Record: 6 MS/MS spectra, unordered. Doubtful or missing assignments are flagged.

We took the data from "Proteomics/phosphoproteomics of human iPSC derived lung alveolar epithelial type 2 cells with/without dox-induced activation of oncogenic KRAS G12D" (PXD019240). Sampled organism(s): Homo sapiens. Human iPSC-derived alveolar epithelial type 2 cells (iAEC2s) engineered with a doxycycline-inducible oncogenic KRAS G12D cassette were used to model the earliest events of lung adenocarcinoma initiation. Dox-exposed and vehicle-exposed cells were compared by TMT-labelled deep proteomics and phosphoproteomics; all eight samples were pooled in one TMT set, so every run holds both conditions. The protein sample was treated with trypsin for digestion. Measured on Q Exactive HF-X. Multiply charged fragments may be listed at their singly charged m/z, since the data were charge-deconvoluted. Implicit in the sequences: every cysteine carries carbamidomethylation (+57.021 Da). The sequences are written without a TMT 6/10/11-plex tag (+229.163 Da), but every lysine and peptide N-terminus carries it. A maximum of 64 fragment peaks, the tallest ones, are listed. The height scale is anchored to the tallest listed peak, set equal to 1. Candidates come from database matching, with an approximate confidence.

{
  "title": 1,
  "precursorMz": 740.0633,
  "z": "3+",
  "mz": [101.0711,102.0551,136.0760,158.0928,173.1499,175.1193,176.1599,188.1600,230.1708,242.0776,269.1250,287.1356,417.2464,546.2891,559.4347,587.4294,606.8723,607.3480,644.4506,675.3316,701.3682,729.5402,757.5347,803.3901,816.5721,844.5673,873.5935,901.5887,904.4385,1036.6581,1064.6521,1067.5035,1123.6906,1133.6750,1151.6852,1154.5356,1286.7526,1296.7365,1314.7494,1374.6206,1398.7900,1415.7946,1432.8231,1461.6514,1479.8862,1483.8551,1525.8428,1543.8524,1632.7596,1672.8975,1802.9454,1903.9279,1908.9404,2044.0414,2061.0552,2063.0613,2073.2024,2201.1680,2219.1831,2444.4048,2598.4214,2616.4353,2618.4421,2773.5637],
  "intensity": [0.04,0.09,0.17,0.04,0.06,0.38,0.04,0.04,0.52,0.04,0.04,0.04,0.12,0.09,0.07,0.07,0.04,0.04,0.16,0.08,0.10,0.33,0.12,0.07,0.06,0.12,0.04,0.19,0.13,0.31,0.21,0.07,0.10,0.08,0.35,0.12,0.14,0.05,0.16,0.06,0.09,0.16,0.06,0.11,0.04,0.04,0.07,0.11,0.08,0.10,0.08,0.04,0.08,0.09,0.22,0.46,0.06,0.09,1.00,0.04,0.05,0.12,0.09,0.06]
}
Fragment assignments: 175.1193 [y1 +R], 417.2464 [y3 +LE], 546.2891 [y4 +E], 675.3316 [y5 +E], 803.3901 [y6 +Q], 904.4385 [y7 +T], 1067.5035 [y8 +Y], 1154.5356 [y9 +S], 1374.6206 [y11 +GY], 1461.6514 [y12 +S], 587.4294 [b1 +K], 644.4506 [b2 +G], 757.5347 [b3 +I], 844.5673 [b4 +S], 901.5887 [b5 +G], 1064.6521 [b6 +Y], 1151.6852 [b7 +S], 1314.7494 [b8 +Y], 1415.7946 [b9 +T], 1543.8524 [b10 +Q], 1672.8975 [b11 +E], 158.0928 [y1-NH3], 287.1356 [y2-NH3], 1133.6750 [b7-H2O], 1296.7365 [b8-H2O], 1525.8428 [b10-H2O], 559.4347 [a1], 729.5402 [a3], 816.5721 [a4], 873.5935 [a5], 1036.6581 [a6], 1123.6906 [a7], 1286.7526 [a8], 101.0711 [Imm-Q], 102.0551 [Imm-E], 136.0760 [Imm-Y], 230.1708 [intact tag]
Proposed sequence: KGISGYSYTQEELER, very high

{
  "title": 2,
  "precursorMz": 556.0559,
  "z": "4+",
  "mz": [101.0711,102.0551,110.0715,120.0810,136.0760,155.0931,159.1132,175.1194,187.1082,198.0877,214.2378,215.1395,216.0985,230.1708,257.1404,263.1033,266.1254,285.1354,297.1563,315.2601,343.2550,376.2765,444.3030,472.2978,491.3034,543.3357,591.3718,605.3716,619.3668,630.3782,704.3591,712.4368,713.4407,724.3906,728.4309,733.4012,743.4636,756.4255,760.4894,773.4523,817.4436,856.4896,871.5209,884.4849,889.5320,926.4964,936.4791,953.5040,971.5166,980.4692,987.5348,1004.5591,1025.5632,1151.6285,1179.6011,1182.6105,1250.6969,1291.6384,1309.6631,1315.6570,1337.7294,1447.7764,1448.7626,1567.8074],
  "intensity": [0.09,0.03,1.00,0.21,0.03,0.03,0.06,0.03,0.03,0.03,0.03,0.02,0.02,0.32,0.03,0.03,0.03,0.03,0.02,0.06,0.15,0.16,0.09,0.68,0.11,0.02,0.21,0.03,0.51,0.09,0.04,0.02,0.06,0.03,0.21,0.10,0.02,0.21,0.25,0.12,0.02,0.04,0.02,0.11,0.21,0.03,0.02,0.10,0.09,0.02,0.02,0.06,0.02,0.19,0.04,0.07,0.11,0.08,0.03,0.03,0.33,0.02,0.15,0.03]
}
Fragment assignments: 376.2765 [y1 +K], 491.3034 [y2 +D], 760.4894 [y4 +LR], 889.5320 [y5 +E], 1004.5591 [y6 +D], 1151.6285 [y7 +F], 1250.6969 [y8 +V], 1337.7294 [y9 +S], 733.4012 [y10++ +Q], 343.2550 [b1 +L], 472.2978 [b2 +E], 619.3668 [b3 +F], 756.4255 [b4 +H], 884.4849 [b5 +Q], 971.5166 [b6 +S], 630.3782 [y3-NH3], 743.4636 [y4-NH3], 871.5209 [y5-H2O], 987.5348 [y6-NH3], 1447.7764 [y10-H2O], 1448.7626 [y10-NH3], 724.3906 [y10-H2O++], 953.5040 [b6-H2O], 1315.6570 [b9-NH3], 315.2601 [a1], 444.3030 [a2], 591.3718 [a3], 728.4309 [a4], 856.4896 [a5], 159.1132 [int. SV-CO], 187.1082 [int. SV], 198.0877 [int. QS-H2O], 216.0985 [int. QS], 257.1404 [int. FH-CO], 263.1033 [int. FD], 266.1254 [int. HQ], 285.1354 [int. FH], 101.0711 [Imm-Q], 102.0551 [Imm-E], 110.0715 [Imm-H], 120.0810 [Imm-F], 230.1708 [intact tag]
Proposed sequence: LEFHQSVFDELRDK, very high

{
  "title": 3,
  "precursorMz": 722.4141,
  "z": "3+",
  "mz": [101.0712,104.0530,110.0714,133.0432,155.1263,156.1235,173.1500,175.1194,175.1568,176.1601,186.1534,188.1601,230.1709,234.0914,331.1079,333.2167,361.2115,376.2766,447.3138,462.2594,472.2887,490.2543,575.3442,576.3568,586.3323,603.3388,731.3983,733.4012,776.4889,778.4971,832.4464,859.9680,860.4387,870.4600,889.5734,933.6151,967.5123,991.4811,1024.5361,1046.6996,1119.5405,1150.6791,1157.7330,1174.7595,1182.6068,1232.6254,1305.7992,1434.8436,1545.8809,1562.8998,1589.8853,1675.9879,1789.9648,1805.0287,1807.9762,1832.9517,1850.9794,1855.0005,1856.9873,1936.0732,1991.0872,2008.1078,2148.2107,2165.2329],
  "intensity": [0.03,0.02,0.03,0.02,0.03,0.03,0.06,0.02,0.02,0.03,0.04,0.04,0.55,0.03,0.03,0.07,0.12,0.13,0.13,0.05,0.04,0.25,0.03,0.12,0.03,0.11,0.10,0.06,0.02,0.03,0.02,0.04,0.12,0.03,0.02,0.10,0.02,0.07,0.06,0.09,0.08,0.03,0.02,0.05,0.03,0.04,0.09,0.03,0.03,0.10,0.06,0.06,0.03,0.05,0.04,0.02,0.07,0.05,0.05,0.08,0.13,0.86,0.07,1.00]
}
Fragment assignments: 376.2766 [y1 +K], 447.3138 [y2 +A], 576.3568 [y3 +E], 933.6151 [y4 +K], 1046.6996 [y5 +L], 1174.7595 [y6 +Q], 1305.7992 [y7 +M], 1434.8436 [y8 +E], 1562.8998 [y9 +Q], 1675.9879 [y10 +I], 1805.0287 [y11 +E], 361.2115 [b1 +M], 490.2543 [b2 +E], 603.3388 [b3 +I], 731.3983 [b4 +Q], 860.4387 [b5 +E], 991.4811 [b6 +M], 1119.5405 [b7 +Q], 1232.6254 [b8 +L], 1589.8853 [b9 +K], 859.9680 [b10++ +E], 1789.9648 [b11 +A], 1157.7330 [y6-NH3], 1545.8809 [y9-NH3], 333.2167 [a1], 462.2594 [a2], 575.3442 [a3], 832.4464 [a5], 2165.2329 [prec], 101.0712 [Imm-Q], 104.0530 [Imm-M], 230.1709 [intact tag]
Proposed sequence: MEIQEMQLKEAK, moderate; else MELQEMQLKEAK, very low
These differ only by I and L, which have the same mass.

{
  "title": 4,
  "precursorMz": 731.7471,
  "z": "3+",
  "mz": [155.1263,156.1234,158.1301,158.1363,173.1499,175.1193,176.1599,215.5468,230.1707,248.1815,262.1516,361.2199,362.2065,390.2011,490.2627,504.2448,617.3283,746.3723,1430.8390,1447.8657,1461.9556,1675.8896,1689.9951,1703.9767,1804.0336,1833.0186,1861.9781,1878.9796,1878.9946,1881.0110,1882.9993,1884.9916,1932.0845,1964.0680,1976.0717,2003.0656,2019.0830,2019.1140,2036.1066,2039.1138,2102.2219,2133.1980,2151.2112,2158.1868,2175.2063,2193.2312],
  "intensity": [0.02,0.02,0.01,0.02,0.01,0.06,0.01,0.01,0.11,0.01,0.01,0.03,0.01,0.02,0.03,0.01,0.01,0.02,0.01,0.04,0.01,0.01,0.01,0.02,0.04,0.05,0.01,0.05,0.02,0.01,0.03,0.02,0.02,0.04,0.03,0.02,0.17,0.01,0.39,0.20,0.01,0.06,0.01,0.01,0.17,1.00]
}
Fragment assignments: 175.1193 [y1 +R], 262.1516 [y2 +S], 361.2199 [y3 +V], 490.2627 [y4 +E], 1447.8657 [y8], 1689.9951 [y10 +LE], 1804.0336 [y11 +N], 390.2011 [b1 +C], 504.2448 [b2 +N], 617.3283 [b3 +L], 746.3723 [b4 +E], 1703.9767 [b8], 1833.0186 [b9 +E], 1932.0845 [b10 +V], 2019.1140 [b11 +S], 1430.8390 [y8-NH3], 362.2065 [a1], 2193.2312 [prec], 230.1707 [intact tag]
Proposed sequence: CNLENKKEEVSR, high

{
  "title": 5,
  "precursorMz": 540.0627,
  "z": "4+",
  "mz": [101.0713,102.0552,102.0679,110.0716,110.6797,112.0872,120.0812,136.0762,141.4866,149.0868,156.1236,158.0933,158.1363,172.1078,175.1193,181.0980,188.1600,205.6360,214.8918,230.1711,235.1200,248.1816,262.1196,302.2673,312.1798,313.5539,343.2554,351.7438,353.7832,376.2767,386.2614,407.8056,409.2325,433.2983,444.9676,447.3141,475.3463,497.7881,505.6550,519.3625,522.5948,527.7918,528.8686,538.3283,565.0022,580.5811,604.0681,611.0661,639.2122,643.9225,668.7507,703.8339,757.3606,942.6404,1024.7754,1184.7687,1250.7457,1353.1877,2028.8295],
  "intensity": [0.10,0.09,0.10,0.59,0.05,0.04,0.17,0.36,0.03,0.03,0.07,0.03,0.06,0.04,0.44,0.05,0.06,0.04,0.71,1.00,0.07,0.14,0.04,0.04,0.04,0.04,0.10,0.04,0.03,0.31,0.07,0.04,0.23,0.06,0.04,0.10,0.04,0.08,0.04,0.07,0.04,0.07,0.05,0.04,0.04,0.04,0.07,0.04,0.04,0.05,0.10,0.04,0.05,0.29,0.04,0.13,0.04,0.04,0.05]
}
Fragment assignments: 175.1193 [y1 +R], 312.1798 [y2 +H], 409.2325 [y3 +P], 343.2554 [b1 +L], 942.6404 [b4 +LKE], 1184.7687 [b6 +LE], 158.0933 [y1-NH3], 519.3625 [b5-H2O++], 101.0713 [Imm-Q], 102.0552 [Imm-E], 110.0716 [Imm-H], 112.0872 [Imm-R-NH3], 230.1711 [intact tag]
Proposed sequence: LLKELEQNANHPHR, high

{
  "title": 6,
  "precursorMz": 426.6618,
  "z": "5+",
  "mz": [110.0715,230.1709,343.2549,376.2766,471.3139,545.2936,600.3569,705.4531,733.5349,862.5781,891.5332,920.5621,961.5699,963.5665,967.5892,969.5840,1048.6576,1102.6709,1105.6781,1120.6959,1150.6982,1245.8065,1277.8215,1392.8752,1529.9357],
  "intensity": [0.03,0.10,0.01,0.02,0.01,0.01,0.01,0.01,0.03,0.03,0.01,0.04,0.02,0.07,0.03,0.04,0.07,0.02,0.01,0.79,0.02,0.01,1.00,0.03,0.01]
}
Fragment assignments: 1245.8065 [y6], 1392.8752 [y7 +F], 1529.9357 [y8 +H], 343.2549 [b1 +I], 471.3139 [b2 +Q], 600.3569 [b3 +E], 969.5840 [b10-NH3++], 110.0715 [Imm-H], 230.1709 [intact tag]
Proposed sequence: IQEHFNKKIER, high